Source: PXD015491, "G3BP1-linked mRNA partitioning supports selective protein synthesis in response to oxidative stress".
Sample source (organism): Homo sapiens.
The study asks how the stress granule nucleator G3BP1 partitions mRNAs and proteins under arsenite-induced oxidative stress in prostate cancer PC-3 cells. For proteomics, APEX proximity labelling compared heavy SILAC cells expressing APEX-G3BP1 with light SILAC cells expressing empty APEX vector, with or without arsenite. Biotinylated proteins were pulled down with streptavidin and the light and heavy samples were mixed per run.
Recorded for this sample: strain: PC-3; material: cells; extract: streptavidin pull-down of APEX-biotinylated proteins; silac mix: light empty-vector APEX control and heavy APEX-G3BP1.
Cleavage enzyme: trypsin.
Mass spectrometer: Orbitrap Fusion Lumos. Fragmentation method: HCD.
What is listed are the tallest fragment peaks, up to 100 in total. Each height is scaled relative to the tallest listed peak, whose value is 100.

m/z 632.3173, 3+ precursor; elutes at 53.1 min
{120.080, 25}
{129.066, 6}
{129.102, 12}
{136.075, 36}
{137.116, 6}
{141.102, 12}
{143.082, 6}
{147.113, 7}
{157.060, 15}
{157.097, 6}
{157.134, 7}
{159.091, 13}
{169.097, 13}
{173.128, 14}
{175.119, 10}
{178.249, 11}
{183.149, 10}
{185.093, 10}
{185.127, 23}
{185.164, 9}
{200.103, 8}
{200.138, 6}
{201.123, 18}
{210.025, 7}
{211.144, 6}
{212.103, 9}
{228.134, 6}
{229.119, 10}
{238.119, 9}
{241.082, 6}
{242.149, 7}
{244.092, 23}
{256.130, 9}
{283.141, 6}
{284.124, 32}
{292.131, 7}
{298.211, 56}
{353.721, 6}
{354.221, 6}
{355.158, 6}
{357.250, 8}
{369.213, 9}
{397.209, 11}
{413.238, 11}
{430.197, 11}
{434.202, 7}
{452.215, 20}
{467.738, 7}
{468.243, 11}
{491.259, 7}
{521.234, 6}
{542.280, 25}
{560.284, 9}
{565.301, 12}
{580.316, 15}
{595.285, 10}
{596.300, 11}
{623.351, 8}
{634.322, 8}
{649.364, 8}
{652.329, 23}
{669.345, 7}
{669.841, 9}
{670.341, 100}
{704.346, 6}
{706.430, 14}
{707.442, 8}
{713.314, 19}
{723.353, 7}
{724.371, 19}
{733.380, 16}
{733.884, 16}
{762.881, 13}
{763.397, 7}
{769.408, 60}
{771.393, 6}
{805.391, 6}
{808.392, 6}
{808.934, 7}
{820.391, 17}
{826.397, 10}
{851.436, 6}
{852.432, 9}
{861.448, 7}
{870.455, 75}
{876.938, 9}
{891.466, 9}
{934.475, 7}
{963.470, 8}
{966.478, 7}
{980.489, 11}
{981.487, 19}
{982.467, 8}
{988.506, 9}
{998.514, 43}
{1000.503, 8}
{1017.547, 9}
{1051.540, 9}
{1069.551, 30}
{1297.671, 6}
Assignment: SSSPAPADIAQTVQEDLR(+10)
P(correct): 99%
Close rivals: none close
Modified residues: a heavy SILAC label on R18
Elemental formula: C72[13C]6H129N19[15N]4O31
Error: -0.4 ppm
Intensity explained: 60%
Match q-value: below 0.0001
Protein's organism: Homo sapiens
Order taken from the database: S1-A5, P6-A7
Fragment annotation: y1+ at 185.127 | y2+ at 298.211 | y3+ at 413.238 | y4+ at 542.280 | y5+ at 670.341 | y6+ at 769.408 | y7+ at 870.455 | y8+ at 998.514 | y9+ at 1069.551 | y11+ at 1297.671 | y13++ at 733.380 | b5+ at 430.197 | b8+ at 713.314 | b9+ at 826.397 | y5-H2O+ at 652.329 | y8-NH3+ at 981.487 | y9-H2O+ at 1051.540 | y13-H2O++ at 724.371 | b2-H2O+ at 157.060 | b3-H2O+ at 244.092 | internal PA-CO at 141.102 | internal SP-CO at 157.097 | internal PA at 169.097 | internal TV-CO at 173.128 | internal SP at 185.093 | internal AQ at 200.103 | internal VQ-CO at 200.138 | internal TV at 201.123 | internal VQ at 228.134 | internal DI at 229.119 | internal SPA-H2O at 238.119 | internal SPA at 256.130 | internal PAD at 284.124 | internal PADI at 397.209 | internal PAPAD at 452.215 | internal PADIA at 468.243 | internal PAPADI at 565.301 | internal PADIAQ at 596.300 | y13++ isotope at 733.884